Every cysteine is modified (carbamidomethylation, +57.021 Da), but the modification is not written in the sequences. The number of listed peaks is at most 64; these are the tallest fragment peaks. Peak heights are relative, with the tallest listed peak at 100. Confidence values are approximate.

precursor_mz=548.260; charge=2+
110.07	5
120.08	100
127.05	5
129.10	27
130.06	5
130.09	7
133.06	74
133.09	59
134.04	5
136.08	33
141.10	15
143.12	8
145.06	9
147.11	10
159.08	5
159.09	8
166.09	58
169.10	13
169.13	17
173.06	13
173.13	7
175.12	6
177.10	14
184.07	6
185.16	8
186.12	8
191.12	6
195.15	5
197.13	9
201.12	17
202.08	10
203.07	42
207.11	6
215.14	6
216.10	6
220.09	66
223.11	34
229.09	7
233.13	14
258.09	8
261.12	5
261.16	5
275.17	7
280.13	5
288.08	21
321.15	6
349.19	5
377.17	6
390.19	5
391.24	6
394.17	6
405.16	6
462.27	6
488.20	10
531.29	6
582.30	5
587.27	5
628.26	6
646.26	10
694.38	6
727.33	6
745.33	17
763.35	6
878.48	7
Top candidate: TGPCFTVISN (confidence 0.75)
Neutral mass: 1094.505 Da
Fragment annotation:
| m/z | ion |
|---|---|
| 120.08 | imm F |
| 133.06 | y1 |
| 159.08 | b2 |
| 202.08 | y2-H2O |
| 203.07 | y2-NH3 |
| 220.09 | y2 |
| 405.16 | int. PCF |
| 646.26 | b6-H2O |
| 745.33 | b7-H2O |
| 763.35 | b7 |

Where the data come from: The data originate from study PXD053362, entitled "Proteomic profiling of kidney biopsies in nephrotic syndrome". Organism(s): Homo sapiens. Kidney biopsies from children and adults with idiopathic nephrotic syndrome, classified as minimal change disease or focal segmental glomerulosclerosis across three age groups, were laser-microdissected into glomeruli and tubulointerstitium and analysed by label-free proteomics. The aim was to find proteomic patterns related to histological pattern and age. Recorded for this sample: material: laser-microdissected kidney biopsy tissue (FFPE); clinical group: idiopathic nephrotic syndrome. Digestion of the proteins employed trypsin. These are HCD spectra acquired on Orbitrap Exploris 480.